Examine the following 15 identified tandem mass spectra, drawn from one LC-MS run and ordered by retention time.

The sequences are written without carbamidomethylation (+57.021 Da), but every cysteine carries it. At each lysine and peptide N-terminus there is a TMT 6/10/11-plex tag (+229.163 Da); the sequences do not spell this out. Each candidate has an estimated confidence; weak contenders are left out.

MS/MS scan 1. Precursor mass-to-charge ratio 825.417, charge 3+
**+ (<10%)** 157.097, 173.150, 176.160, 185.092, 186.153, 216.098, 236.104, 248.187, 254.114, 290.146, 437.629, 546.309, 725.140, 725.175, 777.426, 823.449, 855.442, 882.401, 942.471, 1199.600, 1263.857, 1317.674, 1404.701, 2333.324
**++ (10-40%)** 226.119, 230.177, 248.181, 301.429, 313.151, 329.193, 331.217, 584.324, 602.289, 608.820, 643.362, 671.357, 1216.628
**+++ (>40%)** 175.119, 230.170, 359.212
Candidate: EPQSPSSQSTPCKPTNDR - 0.99
Matched peaks:
m/z 175.12: y1
m/z 290.15: y2
m/z 602.29: y5
m/z 1216.63: y8
m/z 608.82: y8++
m/z 1317.67: y9
m/z 1404.70: y10
m/z 359.21: b1
m/z 584.32: b3
m/z 671.36: b4
m/z 855.44: b6
m/z 942.47: b7
m/z 1199.60: y8-NH3
m/z 331.22: a1
m/z 643.36: a4
m/z 157.10: internal SP-CO
m/z 185.09: internal SP
m/z 216.10: internal QS
m/z 226.12: internal PQ
m/z 313.15: internal PQS
m/z 230.17: tag ion

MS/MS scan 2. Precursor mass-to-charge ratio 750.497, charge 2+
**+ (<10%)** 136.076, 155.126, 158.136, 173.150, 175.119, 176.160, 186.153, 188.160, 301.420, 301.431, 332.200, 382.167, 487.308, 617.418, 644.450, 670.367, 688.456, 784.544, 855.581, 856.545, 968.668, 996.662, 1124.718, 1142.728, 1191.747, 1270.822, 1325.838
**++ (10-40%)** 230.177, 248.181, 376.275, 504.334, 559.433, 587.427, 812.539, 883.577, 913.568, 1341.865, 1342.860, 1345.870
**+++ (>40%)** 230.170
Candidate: KGPAAIQK - 0.99
Matched peaks:
m/z 376.28: y1
m/z 504.33: y2
m/z 617.42: y3
m/z 688.46: y4
m/z 856.55: y6
m/z 913.57: y7
m/z 587.43: b1
m/z 644.45: b2
m/z 812.54: b4
m/z 883.58: b5
m/z 996.66: b6
m/z 1124.72: b7
m/z 487.31: y2-NH3
m/z 559.43: a1
m/z 784.54: a4
m/z 855.58: a5
m/z 968.67: a6
m/z 230.17: tag ion

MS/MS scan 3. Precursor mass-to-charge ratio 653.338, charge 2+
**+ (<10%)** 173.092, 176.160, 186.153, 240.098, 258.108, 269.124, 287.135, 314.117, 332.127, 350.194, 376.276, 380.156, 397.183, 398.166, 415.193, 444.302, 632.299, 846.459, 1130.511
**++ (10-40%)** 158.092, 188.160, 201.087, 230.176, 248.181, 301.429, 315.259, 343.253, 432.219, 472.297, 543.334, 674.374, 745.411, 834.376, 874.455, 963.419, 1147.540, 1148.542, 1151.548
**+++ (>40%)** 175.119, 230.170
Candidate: IEAMAEQER - 0.99
Matched peaks:
m/z 175.12: y1
m/z 432.22: y3
m/z 632.30: y5
m/z 834.38: y7
m/z 963.42: y8
m/z 343.25: b1
m/z 472.30: b2
m/z 543.33: b3
m/z 674.37: b4
m/z 745.41: b5
m/z 874.46: b6
m/z 158.09: y1-NH3
m/z 287.14: y2-NH3
m/z 415.19: y3-NH3
m/z 315.26: a1
m/z 444.30: a2
m/z 846.46: a6
m/z 173.09: internal EA-CO
m/z 201.09: internal EA
m/z 240.10: internal EQ-H2O
m/z 258.11: internal EQ
m/z 314.12: internal EAM-H2O
m/z 332.13: internal EAM
m/z 230.17: tag ion

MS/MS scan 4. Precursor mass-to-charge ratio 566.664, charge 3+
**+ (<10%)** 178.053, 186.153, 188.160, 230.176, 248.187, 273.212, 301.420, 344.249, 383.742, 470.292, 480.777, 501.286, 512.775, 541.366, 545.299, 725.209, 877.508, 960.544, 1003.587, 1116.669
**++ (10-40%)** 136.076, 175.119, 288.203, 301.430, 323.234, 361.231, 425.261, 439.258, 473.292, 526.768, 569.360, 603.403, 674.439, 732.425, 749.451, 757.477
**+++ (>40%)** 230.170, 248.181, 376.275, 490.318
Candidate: RTVYQM[+15.9949]ALNK - 0.99
Matched peaks:
m/z 376.28: y1
m/z 490.32: y2
m/z 603.40: y3
m/z 674.44: y4
m/z 749.45: b4
m/z 877.51: b5
m/z 439.26: b5++
m/z 512.78: b6++
m/z 473.29: y2-NH3
m/z 757.48: y5-CH4SO
m/z 470.29: b2-NH3
m/z 569.36: b3-NH3
m/z 732.43: b4-NH3
m/z 960.54: b6-CH4SO
m/z 136.08: immonium Y
m/z 230.17: tag ion

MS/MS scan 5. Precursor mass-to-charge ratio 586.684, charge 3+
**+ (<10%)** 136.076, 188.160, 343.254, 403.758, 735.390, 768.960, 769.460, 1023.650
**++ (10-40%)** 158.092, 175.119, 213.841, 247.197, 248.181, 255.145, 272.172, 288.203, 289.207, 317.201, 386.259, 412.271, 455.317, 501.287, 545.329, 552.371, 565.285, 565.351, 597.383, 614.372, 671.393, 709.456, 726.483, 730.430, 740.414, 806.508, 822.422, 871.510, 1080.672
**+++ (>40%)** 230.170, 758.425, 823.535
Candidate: SM[+15.9949]TLGSLPPKPR - 0.99
Matched peaks:
m/z 175.12: y1
m/z 272.17: y2
m/z 726.48: y4
m/z 823.54: y5
m/z 412.27: y5++
m/z 1023.65: y7
m/z 1080.67: y8
m/z 597.38: y9++
m/z 317.20: b1
m/z 565.29: b3
m/z 735.39: b5
m/z 822.42: b6
m/z 158.09: y1-NH3
m/z 255.15: y2-NH3
m/z 709.46: y4-NH3
m/z 806.51: y5-NH3
m/z 403.76: y5-NH3++
m/z 501.29: b3-CH4SO
m/z 614.37: b4-CH4SO
m/z 671.39: b5-CH4SO
m/z 758.43: b6-CH4SO
m/z 871.51: b7-CH4SO
m/z 289.21: a1
m/z 565.35: precursor-CH4SO+++
m/z 455.32: internal PK
m/z 552.37: internal PPK
m/z 230.17: tag ion

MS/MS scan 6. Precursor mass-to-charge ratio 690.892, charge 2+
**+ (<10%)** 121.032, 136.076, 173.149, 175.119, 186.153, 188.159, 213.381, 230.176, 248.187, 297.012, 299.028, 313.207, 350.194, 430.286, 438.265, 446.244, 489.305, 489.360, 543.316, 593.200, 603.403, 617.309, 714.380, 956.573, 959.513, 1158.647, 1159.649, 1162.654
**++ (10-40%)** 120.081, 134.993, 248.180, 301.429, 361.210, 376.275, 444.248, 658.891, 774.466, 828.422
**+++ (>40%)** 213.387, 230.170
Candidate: MM[+15.9949]VGNNLK - 0.90
Matched peaks:
m/z 376.28: y1
m/z 489.36: y2
m/z 603.40: y3
m/z 774.47: y5
m/z 361.21: b1
m/z 956.57: y7-CH4SO
m/z 444.25: b2-CH4SO
m/z 543.32: b3-CH4SO
m/z 714.38: b5-CH4SO
m/z 828.42: b6-CH4SO
m/z 658.89: precursor-CH4SO++
m/z 230.17: tag ion

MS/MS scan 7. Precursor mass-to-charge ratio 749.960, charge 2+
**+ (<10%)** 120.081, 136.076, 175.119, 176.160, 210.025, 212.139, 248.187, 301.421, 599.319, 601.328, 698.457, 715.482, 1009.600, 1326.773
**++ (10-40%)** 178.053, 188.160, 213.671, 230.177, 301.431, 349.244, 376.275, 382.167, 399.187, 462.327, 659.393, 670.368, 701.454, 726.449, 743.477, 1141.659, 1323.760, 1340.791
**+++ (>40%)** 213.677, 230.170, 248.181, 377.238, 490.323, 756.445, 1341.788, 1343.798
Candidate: FLPRPPGEK - 0.99
Matched peaks:
m/z 376.28: y1
m/z 659.39: y4
m/z 756.45: y5
m/z 1009.60: y7
m/z 377.24: b1
m/z 490.32: b2
m/z 743.48: b4
m/z 726.45: b4-NH3
m/z 349.24: a1
m/z 462.33: a2
m/z 715.48: a4
m/z 120.08: immonium F
m/z 230.17: tag ion

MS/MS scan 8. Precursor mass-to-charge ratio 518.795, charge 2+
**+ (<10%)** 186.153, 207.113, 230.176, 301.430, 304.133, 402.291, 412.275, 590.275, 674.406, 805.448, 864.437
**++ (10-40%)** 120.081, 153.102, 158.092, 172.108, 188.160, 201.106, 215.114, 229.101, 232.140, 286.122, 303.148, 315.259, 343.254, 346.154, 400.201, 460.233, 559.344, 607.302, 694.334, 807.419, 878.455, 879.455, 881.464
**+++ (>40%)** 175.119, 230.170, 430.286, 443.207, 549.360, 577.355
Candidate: LSFPMGR - 0.99
Matched peaks:
m/z 175.12: y1
m/z 232.14: y2
m/z 460.23: y4
m/z 607.30: y5
m/z 694.33: y6
m/z 343.25: b1
m/z 430.29: b2
m/z 577.36: b3
m/z 674.41: b4
m/z 805.45: b5
m/z 158.09: y1-NH3
m/z 215.11: y2-NH3
m/z 346.15: y3-NH3
m/z 443.21: y4-NH3
m/z 590.28: y5-NH3
m/z 412.28: b2-H2O
m/z 559.34: b3-H2O
m/z 315.26: a1
m/z 402.29: a2
m/z 549.36: a3
m/z 201.11: internal PM-CO
m/z 229.10: internal PM
m/z 286.12: internal PMG
m/z 120.08: immonium F
m/z 230.17: tag ion

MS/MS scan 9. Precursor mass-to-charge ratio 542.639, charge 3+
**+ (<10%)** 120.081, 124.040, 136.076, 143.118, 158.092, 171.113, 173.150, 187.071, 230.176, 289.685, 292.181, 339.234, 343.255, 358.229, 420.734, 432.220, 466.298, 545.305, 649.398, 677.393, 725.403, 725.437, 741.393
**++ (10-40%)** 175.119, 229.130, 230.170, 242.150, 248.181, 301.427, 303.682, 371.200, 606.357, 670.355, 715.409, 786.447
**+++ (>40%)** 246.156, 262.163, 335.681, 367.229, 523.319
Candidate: HVGM[+15.9949]AVAGLLADAR - 0.99
Matched peaks:
m/z 175.12: y1
m/z 246.16: y2
m/z 432.22: y4
m/z 545.31: y5
m/z 715.41: y7
m/z 786.45: y8
m/z 367.23: b1
m/z 466.30: b2
m/z 523.32: b3
m/z 262.16: b3++
m/z 670.36: b4
m/z 335.68: b4++
m/z 741.39: b5
m/z 371.20: b5++
m/z 420.73: b6++
m/z 158.09: y1-NH3
m/z 229.13: y2-NH3
m/z 606.36: b4-CH4SO
m/z 677.39: b5-CH4SO
m/z 339.23: a1
m/z 143.12: internal AV-CO
m/z 171.11: internal AV
m/z 187.07: internal AD
m/z 242.15: internal AVA
m/z 230.17: tag ion

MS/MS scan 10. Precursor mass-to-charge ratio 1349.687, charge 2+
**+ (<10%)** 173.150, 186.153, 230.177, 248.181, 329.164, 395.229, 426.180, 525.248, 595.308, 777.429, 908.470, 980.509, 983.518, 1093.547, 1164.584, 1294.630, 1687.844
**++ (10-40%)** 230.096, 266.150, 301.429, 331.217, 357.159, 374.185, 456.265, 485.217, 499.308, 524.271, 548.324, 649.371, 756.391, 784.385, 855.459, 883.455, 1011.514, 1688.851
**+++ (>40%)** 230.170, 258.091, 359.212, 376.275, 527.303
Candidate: EPAPCVQPPTVEANAMQTGDK - 0.99
Matched peaks:
m/z 376.28: y1
m/z 548.32: y3
m/z 649.37: y4
m/z 777.43: y5
m/z 908.47: y6
m/z 1093.55: y8
m/z 1164.58: y9
m/z 1687.84: y14
m/z 359.21: b1
m/z 456.27: b2
m/z 527.30: b3
m/z 784.39: b5
m/z 883.46: b6
m/z 1011.51: b7
m/z 331.22: a1
m/z 499.31: a3
m/z 756.39: a5
m/z 855.46: a6
m/z 983.52: a7
m/z 230.10: internal PC-CO
m/z 258.09: internal PC
m/z 266.15: internal PAP
m/z 357.16: internal PCV
m/z 395.23: internal PPTV
m/z 426.18: internal PAPC
m/z 485.22: internal PCVQ
m/z 524.27: internal PPTVE
m/z 525.25: internal PAPCV
m/z 595.31: internal PPTVEA
m/z 230.17: tag ion

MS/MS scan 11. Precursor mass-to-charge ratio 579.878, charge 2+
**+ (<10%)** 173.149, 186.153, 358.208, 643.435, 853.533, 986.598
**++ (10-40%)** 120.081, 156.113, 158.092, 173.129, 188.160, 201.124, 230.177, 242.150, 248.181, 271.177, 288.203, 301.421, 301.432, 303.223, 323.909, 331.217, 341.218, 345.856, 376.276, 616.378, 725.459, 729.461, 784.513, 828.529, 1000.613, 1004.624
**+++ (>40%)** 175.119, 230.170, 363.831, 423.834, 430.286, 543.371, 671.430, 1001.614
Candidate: TVLQLSLR - 0.99
Matched peaks:
m/z 175.12: y1
m/z 288.20: y2
m/z 616.38: y5
m/z 729.46: y6
m/z 828.53: y7
m/z 331.22: b1
m/z 430.29: b2
m/z 543.37: b3
m/z 671.43: b4
m/z 784.51: b5
m/z 158.09: y1-NH3
m/z 271.18: y2-NH3
m/z 358.21: y3-NH3
m/z 853.53: b6-H2O
m/z 303.22: a1
m/z 643.44: a4
m/z 173.13: internal LS-CO
m/z 201.12: internal LS
m/z 242.15: internal LQ
m/z 341.22: internal VLQ
m/z 230.17: tag ion

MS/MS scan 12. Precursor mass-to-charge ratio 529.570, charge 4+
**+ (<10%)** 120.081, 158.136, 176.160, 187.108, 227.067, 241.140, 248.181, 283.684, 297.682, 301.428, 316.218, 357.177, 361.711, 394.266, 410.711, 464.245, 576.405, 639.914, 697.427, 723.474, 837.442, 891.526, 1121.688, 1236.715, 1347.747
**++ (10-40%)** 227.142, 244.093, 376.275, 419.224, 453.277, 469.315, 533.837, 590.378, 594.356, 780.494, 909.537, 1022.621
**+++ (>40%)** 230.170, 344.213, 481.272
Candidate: NHLQDVLEGFKK - 0.99
Matched peaks:
m/z 376.28: y1
m/z 469.32: y4++
m/z 533.84: y5++
m/z 590.38: y6++
m/z 639.91: y7++
m/z 697.43: y8++
m/z 344.21: b1
m/z 481.27: b2
m/z 241.14: b2++
m/z 594.36: b3
m/z 297.68: b3++
m/z 361.71: b4++
m/z 837.44: b5
m/z 419.22: b5++
m/z 464.25: b2-NH3
m/z 410.71: b5-NH3++
m/z 316.22: a1
m/z 453.28: a2
m/z 244.09: internal QD
m/z 357.18: internal LQD
m/z 120.08: immonium F
m/z 230.17: tag ion

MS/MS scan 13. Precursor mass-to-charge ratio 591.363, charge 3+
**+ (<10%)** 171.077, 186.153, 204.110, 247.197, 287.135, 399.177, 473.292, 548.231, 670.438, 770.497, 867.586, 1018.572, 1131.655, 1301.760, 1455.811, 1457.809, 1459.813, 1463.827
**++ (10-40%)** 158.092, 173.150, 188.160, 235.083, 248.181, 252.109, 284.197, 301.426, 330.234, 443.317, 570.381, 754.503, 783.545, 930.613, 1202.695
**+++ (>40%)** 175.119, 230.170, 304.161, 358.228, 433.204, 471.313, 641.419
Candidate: QLVALLKDEER - 0.99
Matched peaks:
m/z 175.12: y1
m/z 304.16: y2
m/z 433.20: y3
m/z 548.23: y4
m/z 1018.57: y6
m/z 1131.66: y7
m/z 1202.70: y8
m/z 1301.76: y9
m/z 358.23: b1
m/z 471.31: b2
m/z 570.38: b3
m/z 641.42: b4
m/z 754.50: b5
m/z 867.59: b6
m/z 670.44: b8++
m/z 158.09: y1-NH3
m/z 287.14: y2-NH3
m/z 330.23: a1
m/z 443.32: a2
m/z 284.20: internal LVA
m/z 473.29: internal KD
m/z 230.17: tag ion

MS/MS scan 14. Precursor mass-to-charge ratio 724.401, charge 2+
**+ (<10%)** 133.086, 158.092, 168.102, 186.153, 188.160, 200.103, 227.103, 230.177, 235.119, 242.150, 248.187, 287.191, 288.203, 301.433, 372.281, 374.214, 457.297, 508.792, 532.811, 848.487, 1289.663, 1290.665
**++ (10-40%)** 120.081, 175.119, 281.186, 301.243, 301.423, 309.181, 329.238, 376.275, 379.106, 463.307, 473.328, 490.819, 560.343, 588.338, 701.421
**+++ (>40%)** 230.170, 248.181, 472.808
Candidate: GLGMLFPEAQR - 0.99
Matched peaks:
m/z 175.12: y1
m/z 374.21: y3
m/z 287.19: b1
m/z 457.30: b3
m/z 588.34: b4
m/z 701.42: b5
m/z 848.49: b6
m/z 158.09: y1-NH3
m/z 372.28: a2
m/z 560.34: a4
m/z 120.08: immonium F
m/z 230.17: tag ion

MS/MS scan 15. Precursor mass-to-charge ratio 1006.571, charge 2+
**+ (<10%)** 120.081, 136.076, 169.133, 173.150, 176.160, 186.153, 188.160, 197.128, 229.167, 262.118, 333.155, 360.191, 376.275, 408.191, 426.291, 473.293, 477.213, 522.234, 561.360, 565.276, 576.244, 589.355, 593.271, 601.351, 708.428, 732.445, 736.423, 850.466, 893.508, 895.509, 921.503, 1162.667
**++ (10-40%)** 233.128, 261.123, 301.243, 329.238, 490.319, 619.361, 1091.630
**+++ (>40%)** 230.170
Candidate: VPYFNAPVYLENK - 0.99
Matched peaks:
m/z 376.28: y1
m/z 490.32: y2
m/z 619.36: y3
m/z 732.45: y4
m/z 895.51: y5
m/z 1091.63: y7
m/z 1162.67: y8
m/z 329.24: b1
m/z 426.29: b2
m/z 589.36: b3
m/z 736.42: b4
m/z 850.47: b5
m/z 921.50: b6
m/z 473.29: y2-NH3
m/z 601.35: y3-H2O
m/z 301.24: a1
m/z 561.36: a3
m/z 708.43: a4
m/z 893.51: a6
m/z 169.13: internal PV-CO
m/z 197.13: internal PV
m/z 233.13: internal PY-CO
m/z 261.12: internal PY
m/z 262.12: internal FN
m/z 333.16: internal FNA
m/z 360.19: internal PVY
m/z 408.19: internal PYF
m/z 522.23: internal PYFN
m/z 593.27: internal PYFNA
m/z 120.08: immonium F
m/z 136.08: immonium Y
m/z 230.17: tag ion

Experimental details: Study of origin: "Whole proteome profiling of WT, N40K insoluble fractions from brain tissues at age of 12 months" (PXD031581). Origin (species): Mus musculus. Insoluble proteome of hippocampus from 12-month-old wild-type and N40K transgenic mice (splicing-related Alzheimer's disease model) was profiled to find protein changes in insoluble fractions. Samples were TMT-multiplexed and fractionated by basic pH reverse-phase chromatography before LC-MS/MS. Experimental condition: run type: fraction series; material: hippocampus; time: 12 months of age; extract: RIPA-insoluble fraction (8 M urea, 2% SDS); tmt mix: wild type and N40K transgenic; fraction: 29. Protease: trypsin. Which instrument and fragmentation? Q Exactive HF and HCD.